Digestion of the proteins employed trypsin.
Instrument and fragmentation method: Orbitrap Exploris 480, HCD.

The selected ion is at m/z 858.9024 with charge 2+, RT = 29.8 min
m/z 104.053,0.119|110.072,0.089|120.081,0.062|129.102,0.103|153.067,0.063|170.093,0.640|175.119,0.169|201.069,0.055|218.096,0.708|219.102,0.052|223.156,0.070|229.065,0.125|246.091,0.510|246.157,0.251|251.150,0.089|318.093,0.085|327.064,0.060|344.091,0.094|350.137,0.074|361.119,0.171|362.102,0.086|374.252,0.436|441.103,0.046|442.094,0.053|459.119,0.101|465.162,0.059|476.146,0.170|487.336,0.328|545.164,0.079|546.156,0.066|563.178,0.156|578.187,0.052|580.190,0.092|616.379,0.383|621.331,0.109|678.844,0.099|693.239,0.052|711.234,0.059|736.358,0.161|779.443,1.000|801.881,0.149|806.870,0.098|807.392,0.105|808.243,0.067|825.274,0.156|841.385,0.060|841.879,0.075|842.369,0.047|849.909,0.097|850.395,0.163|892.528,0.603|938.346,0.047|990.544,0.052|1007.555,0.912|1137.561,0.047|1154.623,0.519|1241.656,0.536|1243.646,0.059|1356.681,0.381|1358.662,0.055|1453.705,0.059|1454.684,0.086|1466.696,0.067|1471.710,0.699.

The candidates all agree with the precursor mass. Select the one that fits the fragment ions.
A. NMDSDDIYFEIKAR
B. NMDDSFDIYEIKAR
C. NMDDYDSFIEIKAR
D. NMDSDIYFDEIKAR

Candidate B: NMDDSFDIYEIKAR.

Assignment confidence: confident
Interpreted peaks: 104.053 -> imm M, 120.081 -> imm F, 175.119 -> y1+, 218.096 -> a2+, 219.102 -> a2+ 13C, 229.065 -> b2-NH3+, 246.091 -> b2+, 246.157 -> y2+, 318.093 -> int DDS, 344.091 -> b3-NH3+, 350.137 -> int DSF, 361.119 -> b3+, 362.102 -> int MDD, 374.252 -> y3+, 459.119 -> b4-NH3+, 465.162 -> int DDSF, 476.146 -> b4+, 487.336 -> y4+, 545.164 -> b5-H2O+, 546.156 -> b5-NH3+, 563.178 -> b5+, 616.379 -> y5+, 621.331 -> y10++, 678.844 -> y11++, 736.358 -> y12++, 779.443 -> y6+, 801.881 -> y13++, 808.243 -> b7-NH3+, 825.274 -> b7+, 850.395 -> p-NH3++, 892.528 -> y7+, 1007.555 -> y8+, 1154.623 -> y9+, 1241.656 -> y10+, 1356.681 -> y11+, 1453.705 -> y12-H2O+, 1454.684 -> y12-NH3+, 1471.710 -> y12+